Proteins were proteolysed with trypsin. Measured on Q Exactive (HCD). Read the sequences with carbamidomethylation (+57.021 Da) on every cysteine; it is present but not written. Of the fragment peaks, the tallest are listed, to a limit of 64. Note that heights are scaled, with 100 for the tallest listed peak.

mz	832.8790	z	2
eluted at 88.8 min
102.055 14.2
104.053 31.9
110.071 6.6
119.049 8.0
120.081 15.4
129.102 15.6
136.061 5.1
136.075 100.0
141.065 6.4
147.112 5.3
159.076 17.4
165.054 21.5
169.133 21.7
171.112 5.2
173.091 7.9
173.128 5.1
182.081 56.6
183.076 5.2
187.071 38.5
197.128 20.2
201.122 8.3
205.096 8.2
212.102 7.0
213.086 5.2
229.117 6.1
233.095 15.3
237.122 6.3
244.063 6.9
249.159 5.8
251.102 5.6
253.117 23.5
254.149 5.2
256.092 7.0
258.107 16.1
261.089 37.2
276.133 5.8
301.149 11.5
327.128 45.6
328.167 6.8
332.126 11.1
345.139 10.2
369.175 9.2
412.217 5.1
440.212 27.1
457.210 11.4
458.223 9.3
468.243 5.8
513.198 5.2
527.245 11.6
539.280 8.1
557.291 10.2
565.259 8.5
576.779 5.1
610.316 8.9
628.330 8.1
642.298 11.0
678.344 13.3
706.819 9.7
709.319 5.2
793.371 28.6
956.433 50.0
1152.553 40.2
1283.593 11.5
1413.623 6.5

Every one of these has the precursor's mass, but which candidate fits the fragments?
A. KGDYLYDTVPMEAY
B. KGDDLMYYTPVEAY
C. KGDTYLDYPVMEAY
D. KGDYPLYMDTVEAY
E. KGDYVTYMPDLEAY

C, which is KGDTYLDYPVMEAY. b and y ion matches: 11 for A, 6 for B, 15 for C, 6 for D and 6 for E.

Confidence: 0.99
Fragment ions:
182.081  y1
253.117  y2
513.198  y4
709.319  y6
301.149  b3
565.259  b5
678.344  b6
793.371  b7
956.433  b8
527.245  b9++
1152.553  b10
576.779  b10++
1283.593  b11
642.298  b11++
706.819  b12++
169.133  internal-PV-CO
197.128  internal-PV
201.122  internal-LD-CO
229.117  internal-LD
233.095  internal-ME-CO
261.089  internal-ME
328.167  internal-PVM
332.126  internal-MEA
457.210  internal-PVME
102.055  immonium E
104.053  immonium M
136.075  immonium Y